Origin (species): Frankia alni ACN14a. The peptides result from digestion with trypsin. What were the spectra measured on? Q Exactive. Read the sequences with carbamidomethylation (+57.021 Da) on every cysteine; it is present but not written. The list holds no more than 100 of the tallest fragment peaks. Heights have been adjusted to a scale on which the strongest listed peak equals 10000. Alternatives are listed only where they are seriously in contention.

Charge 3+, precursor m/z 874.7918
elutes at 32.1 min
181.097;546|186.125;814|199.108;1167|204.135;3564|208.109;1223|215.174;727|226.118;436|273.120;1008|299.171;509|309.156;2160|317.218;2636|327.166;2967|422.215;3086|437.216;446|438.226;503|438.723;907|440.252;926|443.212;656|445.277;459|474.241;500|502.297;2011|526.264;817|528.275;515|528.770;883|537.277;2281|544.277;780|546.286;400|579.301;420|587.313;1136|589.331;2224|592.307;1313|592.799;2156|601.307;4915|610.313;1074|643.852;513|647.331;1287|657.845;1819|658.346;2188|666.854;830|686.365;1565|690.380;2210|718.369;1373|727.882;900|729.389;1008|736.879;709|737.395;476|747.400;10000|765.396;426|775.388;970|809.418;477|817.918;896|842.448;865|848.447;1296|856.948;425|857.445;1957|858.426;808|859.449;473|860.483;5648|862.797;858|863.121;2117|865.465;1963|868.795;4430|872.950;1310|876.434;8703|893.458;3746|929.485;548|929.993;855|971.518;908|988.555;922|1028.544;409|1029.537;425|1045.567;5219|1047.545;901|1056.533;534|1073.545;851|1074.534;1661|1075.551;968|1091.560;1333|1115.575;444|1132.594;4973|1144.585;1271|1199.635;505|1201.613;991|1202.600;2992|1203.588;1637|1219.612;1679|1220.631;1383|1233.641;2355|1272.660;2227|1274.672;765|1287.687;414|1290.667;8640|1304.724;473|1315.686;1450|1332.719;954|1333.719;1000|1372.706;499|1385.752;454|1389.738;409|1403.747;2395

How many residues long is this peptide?
Its length is 28 residues.

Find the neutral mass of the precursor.
It comes to 2621.354 Da, via (m/z − 1.00728) × 3.

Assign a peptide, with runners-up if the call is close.
QPGRPGAAGTPTQLGTSGQLGTSGQLGK [0.99]

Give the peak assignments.
| m/z | ion |
|---|---|
| 181.097 | internal TP-H2O |
| 186.125 | y2-H2O |
| 199.108 | internal TP |
| 204.135 | y2 |
| 208.109 | b2-H2O |
| 226.118 | b2 |
| 273.120 | internal SGQ |
| 299.171 | internal QLG |
| 309.156 | internal PTQ-H2O |
| 317.218 | y3 |
| 327.166 | internal PTQ |
| 422.215 | b4-NH3 |
| 438.226 | b10-H2O^2 |
| 438.723 | b10-NH3^2 |
| 440.252 | internal PTQL |
| 445.277 | y4 |
| 502.297 | y5 |
| 537.277 | b12-H2O^2 |
| 546.286 | b12^2 |
| 589.331 | y6 |
| 601.307 | b13-H2O^2 |
| 610.313 | b13^2 |
| 647.331 | b7-NH3 |
| 657.845 | b14-H2O^2 |
| 658.346 | b14-NH3^2 |
| 666.854 | b14^2 |
| 686.365 | b15-H2O^2 |
| 690.380 | y7 |
| 718.369 | b8-NH3 |
| 729.389 | y8-H2O |
| 736.879 | b16-H2O^2 |
| 747.400 | y8 |
| 775.388 | b9-NH3 |
| 817.918 | b18^2 |
| 856.948 | y18-NH3^2 |
| 860.483 | y9 |
| 865.465 | y18^2 |
| 868.795 | prec-H2O^3 |
| 872.950 | b19-H2O^2 |
| 876.434 | b10-NH3 |
| 893.458 | b10 |
| 929.485 | b20-H2O^2 |
| 929.993 | b20-H2O^2 13C |
| 971.518 | y10-NH3 |
| 988.555 | y10 |
| 1028.544 | y11-NH3 |
| 1045.567 | y11 |
| 1073.545 | b12-H2O |
| 1074.534 | b12-NH3 |
| 1091.560 | b12 |
| 1115.575 | y12-NH3 |
| 1132.594 | y12 |
| 1144.585 | b25-H2O^2 |
| 1201.613 | b13-H2O |
| 1202.600 | b13-NH3 |
| 1219.612 | b13 |
| 1233.641 | y13 |
| 1272.660 | y14-H2O |
| 1290.667 | y14 |
| 1315.686 | b14-NH3 |
| 1332.719 | b14 |
| 1333.719 | b14 13C |
| 1372.706 | b15-NH3 |
| 1385.752 | y15-H2O |
| 1389.738 | b15 |
| 1403.747 | y15 |

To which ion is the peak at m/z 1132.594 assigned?
m/z 1132.594 represents y12, namely the last 12 residues (SGQLGTSGQLGK), charge 1+.